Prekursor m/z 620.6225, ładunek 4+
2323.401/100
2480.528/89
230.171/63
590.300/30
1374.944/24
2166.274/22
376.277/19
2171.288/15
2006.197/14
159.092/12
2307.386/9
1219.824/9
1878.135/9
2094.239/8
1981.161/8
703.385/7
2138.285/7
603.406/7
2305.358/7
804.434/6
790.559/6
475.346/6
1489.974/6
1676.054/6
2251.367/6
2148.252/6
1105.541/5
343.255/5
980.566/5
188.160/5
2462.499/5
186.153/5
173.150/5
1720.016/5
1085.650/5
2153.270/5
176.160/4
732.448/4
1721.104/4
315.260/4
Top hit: (tmt)-SASDLTWDNLK(tmt)GK(tmt)K(tmt)
Match probability: 99%
Calculated monoisotopic mass: 2478.4617 Da
Intensity explained: 33%
Bonds covered: 7 of 13
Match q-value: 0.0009
Organism: Homo sapiens
Measured neutral mass: 2478.461 Da
Order taken from the database: S1-D4, N9-K11, G12-K13
Marked peaks:
2323.401/100 ?
2480.528/89 ?
230.171/63 tag ion
590.300/30 b4
1374.944/24 y6
2166.274/22 ?
376.277/19 y1
2171.288/15 ?
2006.197/14 ?
159.092/12 W immonium
2307.386/9 ?
1219.824/9 ?
1878.135/9 ?
2094.239/8 ?
1981.161/8 ?
703.385/7 b5
2138.285/7 ?
603.406/7 ?
2305.358/7 ?
804.434/6 b6
790.559/6 y3
475.346/6 ?
1489.974/6 y7
1676.054/6 y8
2251.367/6 ?
2148.252/6 ?
1105.541/5 b8
343.255/5 ?
980.566/5 ?
188.160/5 ?
2462.499/5 ?
186.153/5 ?
173.150/5 ?
1720.016/5 ?
1085.650/5 ?
2153.270/5 ?
176.160/4 ?
732.448/4 ?
1721.104/4 ?
315.260/4 ?

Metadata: Taxonomy: Homo sapiens. Experimental condition: strain: iPSC line with NKX2-1 GFP and SFTPC tdTomato reporters; material: iPSC-derived alveolar epithelial type 2 cells; genotype: doxycycline-inducible KRAS G12D in AAVS1; extract: whole proteome; tmt mix: doxycycline vs vehicle. For digestion, trypsin was used. Note that the instrument was Q Exactive HF-X. Fragments with a clear isotope pattern were recalculated as singly charged ions.